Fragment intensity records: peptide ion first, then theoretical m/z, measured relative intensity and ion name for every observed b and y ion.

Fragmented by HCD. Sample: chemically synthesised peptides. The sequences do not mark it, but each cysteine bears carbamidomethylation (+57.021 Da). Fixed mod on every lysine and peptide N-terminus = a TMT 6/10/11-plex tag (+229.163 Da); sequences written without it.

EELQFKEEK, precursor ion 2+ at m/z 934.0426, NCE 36
• mz 359.213, int 48, annotation b1
• mz 376.276, int 78, annotation y1
• mz 488.255, int 100, annotation b2
• mz 496.313, int 12, annotation y4^2
• mz 505.318, int 54, annotation y2
• mz 569.847, int 17, annotation y5^2
• mz 601.339, int 51, annotation b3
• mz 617.366, int 12, annotation b6^2
• mz 633.877, int 19, annotation y6^2
• mz 634.361, int 54, annotation y3
• mz 681.887, int 23, annotation b7^2
• mz 690.419, int 31, annotation y7^2
• mz 729.398, int 79, annotation b4
• mz 746.408, int 32, annotation b8^2
• mz 754.940, int 33, annotation y8^2
• mz 876.466, int 32, annotation b5
• mz 991.619, int 42, annotation y4
• mz 1138.687, int 54, annotation y5
• mz 1233.724, int 29, annotation b6
• mz 1266.746, int 36, annotation y6
• mz 1362.767, int 32, annotation b7
• mz 1379.830, int 30, annotation y7
• mz 1491.810, int 24, annotation b8
• mz 1508.872, int 22, annotation y8

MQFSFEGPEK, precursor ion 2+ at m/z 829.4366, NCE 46
• mz 361.211, int 100, annotation b1
• mz 376.276, int 44, annotation y1
• mz 489.269, int 84, annotation b2
• mz 505.318, int 5, annotation y2
• mz 602.371, int 17, annotation y3
• mz 636.338, int 30, annotation b3
• mz 659.393, int 25, annotation y4
• mz 723.370, int 32, annotation b4
• mz 788.435, int 3, annotation y5
• mz 870.438, int 5, annotation b5
• mz 935.504, int 2, annotation y6
• mz 999.481, int 6, annotation b6
• mz 1022.536, int 3, annotation y7

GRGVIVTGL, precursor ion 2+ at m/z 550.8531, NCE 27
• mz 132.102, int 13, annotation y1
• mz 189.123, int 37, annotation y2
• mz 290.171, int 55, annotation y3
• mz 300.195, int 8, annotation b4^2
• mz 356.737, int 27, annotation b5^2
• mz 389.239, int 5, annotation y4
• mz 406.271, int 73, annotation b6^2
• mz 443.293, int 11, annotation b2
• mz 456.795, int 100, annotation b7^2
• mz 485.306, int 70, annotation b8^2
• mz 599.383, int 6, annotation b4
• mz 811.535, int 35, annotation b6
• mz 912.583, int 11, annotation b7
• mz 969.604, int 7, annotation b8

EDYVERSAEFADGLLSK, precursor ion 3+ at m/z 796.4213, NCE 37
• mz 359.213, int 35, annotation b1
• mz 376.276, int 75, annotation y1
• mz 463.308, int 100, annotation y2
• mz 474.240, int 96, annotation b2
• mz 511.261, int 11, annotation b6^2
• mz 554.777, int 5, annotation b7^2
• mz 576.392, int 55, annotation y3
• mz 590.296, int 7, annotation b8^2
• mz 637.303, int 51, annotation b3
• mz 654.817, int 34, annotation b9^2
• mz 689.476, int 8, annotation y4
• mz 728.351, int 10, annotation b10^2
• mz 736.371, int 58, annotation b4
• mz 746.497, int 85, annotation y5
• mz 761.925, int 7, annotation y12^2
• mz 763.870, int 12, annotation b11^2
• mz 821.383, int 91, annotation b12^2
• mz 826.446, int 14, annotation y13^2
• mz 849.894, int 36, annotation b13^2
• mz 861.524, int 25, annotation y6
• mz 865.414, int 35, annotation b5
• mz 906.436, int 24, annotation b14^2
• mz 932.561, int 25, annotation y7
• mz 957.512, int 25, annotation y15^2
• mz 962.978, int 6, annotation b15^2
• mz 1006.494, int 7, annotation b16^2
• mz 1015.026, int 9, annotation y16^2
• mz 1079.630, int 15, annotation y8
• mz 1308.627, int 13, annotation b9
• mz 1641.759, int 14, annotation b12
• mz 1698.781, int 9, annotation b13

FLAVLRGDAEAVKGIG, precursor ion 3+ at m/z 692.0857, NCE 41
• mz 377.239, int 41, annotation b1
• mz 465.310, int 16, annotation b6^2
• mz 490.323, int 26, annotation b2
• mz 551.335, int 100, annotation b8^2
• mz 561.360, int 60, annotation b3
• mz 603.403, int 45, annotation y4
• mz 651.372, int 28, annotation y11^2
• mz 660.428, int 74, annotation b4
• mz 686.893, int 28, annotation b11^2
• mz 702.471, int 22, annotation y5
• mz 736.427, int 24, annotation b12^2
• mz 757.449, int 8, annotation y13^2
• mz 773.512, int 55, annotation b5
• mz 792.967, int 11, annotation y14^2
• mz 849.509, int 31, annotation y15^2
• mz 973.588, int 27, annotation y8
• mz 1101.662, int 10, annotation b8
• mz 1145.636, int 18, annotation y10

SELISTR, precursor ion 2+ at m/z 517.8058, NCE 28
• mz 175.119, int 100, annotation y1
• mz 276.167, int 11, annotation y2
• mz 317.202, int 16, annotation b1
• mz 363.199, int 8, annotation y3
• mz 446.245, int 41, annotation b2
• mz 476.283, int 8, annotation y4
• mz 559.329, int 57, annotation b3
• mz 589.367, int 32, annotation y5
• mz 672.413, int 54, annotation b4
• mz 718.409, int 11, annotation y6
• mz 759.445, int 32, annotation b5
• mz 860.493, int 19, annotation b6

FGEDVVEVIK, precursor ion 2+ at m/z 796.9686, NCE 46
• mz 376.276, int 32, annotation y1
• mz 377.239, int 18, annotation b1
• mz 434.260, int 11, annotation b2
• mz 489.360, int 15, annotation y2
• mz 563.303, int 14, annotation b3
• mz 588.428, int 8, annotation y3
• mz 678.330, int 100, annotation b4
• mz 717.471, int 5, annotation y4
• mz 777.398, int 25, annotation b5
• mz 816.539, int 2, annotation y5
• mz 876.466, int 14, annotation b6
• mz 915.608, int 1, annotation y6
• mz 1005.509, int 15, annotation b7
• mz 1104.578, int 2, annotation b8

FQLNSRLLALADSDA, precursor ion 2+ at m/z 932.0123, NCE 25
• mz 205.082, int 1, annotation y2
• mz 292.114, int 1, annotation y3
• mz 377.239, int 6, annotation b1
• mz 478.178, int 3, annotation y5
• mz 505.297, int 4, annotation b2
• mz 544.824, int 1, annotation b7^2
• mz 591.262, int 3, annotation y6
• mz 601.366, int 6, annotation b8^2
• mz 618.381, int 3, annotation b3
• mz 636.885, int 8, annotation b9^2
• mz 662.299, int 3, annotation y7
• mz 693.427, int 17, annotation b10^2
• mz 728.945, int 16, annotation b11^2
• mz 732.424, int 2, annotation b4
• mz 786.459, int 100, annotation b12^2
• mz 829.975, int 12, annotation b13^2
• mz 887.488, int 93, annotation b14^2
• mz 888.467, int 3, annotation y9
• mz 975.557, int 1, annotation b6
• mz 1201.725, int 3, annotation b8
• mz 1245.643, int 2, annotation y12
• mz 1272.763, int 2, annotation b9
• mz 1358.727, int 2, annotation y13
• mz 1385.847, int 2, annotation b10
• mz 1486.786, int 2, annotation y14

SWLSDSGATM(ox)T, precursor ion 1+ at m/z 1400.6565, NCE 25
• mz 317.202, int 7, annotation b1
• mz 368.149, int 3, annotation y3
• mz 503.282, int 19, annotation b2
• mz 616.366, int 41, annotation b3
• mz 703.398, int 21, annotation b4
• mz 785.298, int 4, annotation y8
• mz 818.425, int 100, annotation b5
• mz 898.382, int 3, annotation y9
• mz 905.457, int 29, annotation b6
• mz 962.478, int 20, annotation b7
• mz 1033.515, int 48, annotation b8
• mz 1084.462, int 7, annotation y10
• mz 1134.563, int 37, annotation b9
• mz 1281.598, int 24, annotation b10

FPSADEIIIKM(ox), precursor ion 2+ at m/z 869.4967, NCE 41
• mz 377.239, int 100, annotation b1
• mz 474.291, int 5, annotation b2
• mz 523.311, int 6, annotation y2
• mz 561.323, int 11, annotation b3
• mz 632.361, int 9, annotation b4
• mz 636.395, int 6, annotation y3
• mz 747.387, int 51, annotation b5
• mz 749.479, int 4, annotation y4
• mz 786.974, int 8, annotation b10^2
• mz 876.430, int 73, annotation b6
• mz 989.514, int 57, annotation b7
• mz 991.606, int 2, annotation y6
• mz 1102.598, int 41, annotation b8
• mz 1215.682, int 18, annotation b9
• mz 1361.755, int 3, annotation y10